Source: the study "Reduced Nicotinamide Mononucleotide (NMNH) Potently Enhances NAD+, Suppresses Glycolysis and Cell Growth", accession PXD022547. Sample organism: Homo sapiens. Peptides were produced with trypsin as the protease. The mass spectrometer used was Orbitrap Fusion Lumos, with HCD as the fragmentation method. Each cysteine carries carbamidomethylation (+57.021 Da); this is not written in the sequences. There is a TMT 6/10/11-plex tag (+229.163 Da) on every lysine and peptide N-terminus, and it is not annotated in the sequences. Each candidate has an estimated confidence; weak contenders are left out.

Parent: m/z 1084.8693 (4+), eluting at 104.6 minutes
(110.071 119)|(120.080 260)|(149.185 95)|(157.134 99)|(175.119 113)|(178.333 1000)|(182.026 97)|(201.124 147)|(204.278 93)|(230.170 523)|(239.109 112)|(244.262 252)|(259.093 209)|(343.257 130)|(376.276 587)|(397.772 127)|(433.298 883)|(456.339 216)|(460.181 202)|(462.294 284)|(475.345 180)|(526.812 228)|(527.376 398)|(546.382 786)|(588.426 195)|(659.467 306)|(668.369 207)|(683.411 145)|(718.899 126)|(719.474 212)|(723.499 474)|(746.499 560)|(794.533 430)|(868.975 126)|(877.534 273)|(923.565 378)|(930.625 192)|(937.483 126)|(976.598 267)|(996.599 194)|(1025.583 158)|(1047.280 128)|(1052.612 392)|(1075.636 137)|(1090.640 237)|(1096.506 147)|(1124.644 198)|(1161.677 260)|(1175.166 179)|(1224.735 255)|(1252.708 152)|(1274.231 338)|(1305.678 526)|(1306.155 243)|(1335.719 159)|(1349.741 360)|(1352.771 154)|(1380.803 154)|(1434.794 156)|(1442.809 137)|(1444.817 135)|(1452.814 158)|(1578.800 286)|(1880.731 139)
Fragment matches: 376.276: y1 +K, 433.298: y2 +G, 546.382: y3 +L, 659.467: y4 +I, 746.499: y5 +S, 930.625: y7 +AI, 1090.640: y8 +C, 1161.677: y9 +A, 1349.741: y11 +GM, 1442.809: y24++, 343.257: b1 +L, 456.339: b2 +I, 527.376: b3 +A, 723.499: b5 +PV, 794.533: b6 +A, 923.565: b7 +E, 1052.612: b8 +E, 1252.708: b10 +EA, 1452.814: b12 +TV, 1124.644: b17++, 1175.166: b18++ +T, 1274.231: b20++ +VV, 1380.803: b23++ +GVG, 1444.817: b24++ +Q, 1335.719: b11-H2O, 1434.794: b12-H2O, 201.124: internal TV, 259.093: internal EE, 230.170: tag ion
Sequence: LIAPVAEEEATVPNNKITVVGVGQVGMACAISILGK
Assignment confidence: confident
Modified residues: only the fixed ones
Monoisotopic mass: 4335.4518 Da
Precursor error: -0.9 ppm
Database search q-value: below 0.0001
Taxon: Homo sapiens
Observed mass: 4335.448 Da
Residues whose order the peaks leave open: P4-V5, E9-A10, T11-V12, P13-I17, G21-G23, G26-M27, A30-I31